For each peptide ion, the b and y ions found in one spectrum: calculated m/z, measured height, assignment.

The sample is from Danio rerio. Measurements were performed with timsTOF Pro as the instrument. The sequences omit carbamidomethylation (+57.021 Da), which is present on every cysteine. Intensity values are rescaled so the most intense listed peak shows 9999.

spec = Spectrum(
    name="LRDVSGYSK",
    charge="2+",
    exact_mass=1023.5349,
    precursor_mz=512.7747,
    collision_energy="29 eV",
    mzs=[234.1448, 270.1924, 385.2194, 397.2082, 454.2296, 484.2878, 541.2617, 571.3198, 628.3413, 640.3301, 755.3570, 791.4046, 878.4366, 911.4581],
    intensities=[2561, 5039, 5537, 3718, 2314, 3635, 3388, 744, 9999, 4296, 2727, 3222, 744, 744],
    annotation=["y2", "b2", "b3", "y3", "y4", "b4", "y5", "b5", "b6", "y6", "y7", "b7", "b8", "y8"]
)

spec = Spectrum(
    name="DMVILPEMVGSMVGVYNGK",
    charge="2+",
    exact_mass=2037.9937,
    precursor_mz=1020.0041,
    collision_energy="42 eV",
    mzs=[247.0747, 318.1772, 346.1431, 459.2272, 481.2405, 572.3112, 637.3304, 669.3640, 736.3988, 867.4393, 1011.4928, 1110.5612, 1303.6095, 1467.6970],
    intensities=[3249, 1374, 5312, 9999, 1500, 2125, 1438, 1250, 1312, 562, 1500, 875, 875, 562],
    annotation=["b2", "y3", "b3", "b4", "y4", "b5", "y6", "b6", "y7", "y8", "y10", "y11", "b12", "y14"]
)

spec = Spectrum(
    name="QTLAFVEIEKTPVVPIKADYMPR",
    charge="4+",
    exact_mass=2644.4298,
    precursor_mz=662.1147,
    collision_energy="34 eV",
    mzs=[545.7893, 561.3031, 566.2755, 681.3025, 693.3841, 752.3396, 880.4346, 1090.5714, 1116.6085],
    intensities=[7778, 4887, 8442, 2444, 9999, 7997, 4443, 1999, 9999],
    annotation=["y9^2+", "b5", "y4", "y5", "y12^2+", "y6", "y7", "y9", "y19^2+"]
)

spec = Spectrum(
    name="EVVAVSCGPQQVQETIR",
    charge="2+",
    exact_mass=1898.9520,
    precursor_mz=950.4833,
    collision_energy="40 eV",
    mzs=[229.1183, 288.2030, 328.1867, 389.2507, 399.2238, 498.2922, 518.2933, 585.3243, 646.3519, 745.3549, 745.4203, 802.3763, 873.4789, 1098.5902, 1155.6117, 1402.6743, 1572.7799],
    intensities=[1999, 3713, 9999, 1999, 6572, 952, 2190, 7807, 7997, 3999, 1904, 3903, 3332, 1904, 952, 857, 857],
    annotation=["b2", "y2", "b3", "y3", "b4", "b5", "y4", "b6", "y5", "b7", "y6", "b8", "y7", "y9", "y10", "y12", "y14"]
)

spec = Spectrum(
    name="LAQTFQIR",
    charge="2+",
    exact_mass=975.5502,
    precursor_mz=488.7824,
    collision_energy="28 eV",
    mzs=[288.2030, 313.1870, 414.2347, 416.2616, 563.3300, 664.3777, 792.4363, 802.4457, 863.4734],
    intensities=[3449, 1228, 2047, 5087, 9999, 7543, 8188, 526, 3508],
    annotation=["y2", "b3", "b4", "y3", "y4", "y5", "y6", "b7", "y7"]
)